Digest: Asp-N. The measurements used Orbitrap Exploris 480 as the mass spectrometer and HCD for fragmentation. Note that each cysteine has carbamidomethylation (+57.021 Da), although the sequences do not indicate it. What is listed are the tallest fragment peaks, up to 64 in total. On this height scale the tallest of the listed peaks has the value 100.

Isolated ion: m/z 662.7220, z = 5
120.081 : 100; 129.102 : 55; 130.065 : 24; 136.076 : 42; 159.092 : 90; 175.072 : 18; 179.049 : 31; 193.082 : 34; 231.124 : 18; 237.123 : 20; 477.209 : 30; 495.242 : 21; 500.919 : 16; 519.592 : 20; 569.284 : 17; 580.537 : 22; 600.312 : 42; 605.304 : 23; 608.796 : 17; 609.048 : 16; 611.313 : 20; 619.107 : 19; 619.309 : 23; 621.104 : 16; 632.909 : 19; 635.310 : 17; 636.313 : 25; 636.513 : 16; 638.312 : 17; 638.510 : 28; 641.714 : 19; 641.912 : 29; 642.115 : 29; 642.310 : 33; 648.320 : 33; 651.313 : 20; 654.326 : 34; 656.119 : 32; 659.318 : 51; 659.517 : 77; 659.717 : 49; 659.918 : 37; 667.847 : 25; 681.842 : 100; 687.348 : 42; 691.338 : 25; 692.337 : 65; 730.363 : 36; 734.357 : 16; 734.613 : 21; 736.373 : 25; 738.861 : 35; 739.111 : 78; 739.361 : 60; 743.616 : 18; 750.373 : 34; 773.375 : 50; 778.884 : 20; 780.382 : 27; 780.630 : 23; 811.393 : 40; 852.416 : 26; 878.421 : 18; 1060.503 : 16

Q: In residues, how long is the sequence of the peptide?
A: It has 28 residues.

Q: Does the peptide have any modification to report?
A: Negative.

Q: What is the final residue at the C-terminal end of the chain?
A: Serine, written S.

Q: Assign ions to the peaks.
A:
193.082	y2 +SS
477.209	y4 +HF
605.304	y5 +K
692.337	y6 +S
878.421	y7 +W
495.242	b9++
600.312	b11++ +PL
681.842	b12++ +Y
750.373	b13++ +H
778.884	b14++ +G
519.592	b14+++
852.416	b15++ +F
611.313	b16+++ +K
654.326	b17+++ +E
687.348	b18+++ +V
730.363	b19+++ +E
773.375	b20+++ +E
811.393	b21+++ +N
175.072	a2
659.318	precursor-NH3^5
120.081	imm F
136.076	imm Y
159.092	imm W
659.517	precursor-NH3^5 13C
659.717	precursor-NH3^5 13C2
659.918	precursor-NH3^5 13C3

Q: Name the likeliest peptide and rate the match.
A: DSNSRRATTPLYHGFKEVEENWSKHFSS
Est. probability: 99%

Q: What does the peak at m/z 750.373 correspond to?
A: The peak at m/z 750.373 is the ion b13++, which here means the first 13 residues (DSNSRRATTPLYH), charge 2+.

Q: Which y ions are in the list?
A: y2, y4, y5, y6 and y7.

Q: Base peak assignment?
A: Peak m/z 120.081 -> imm F: the immonium ion of phenylalanine.

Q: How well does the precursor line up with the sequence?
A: Error in ppm: +4.1 (calculated m/z 662.7193).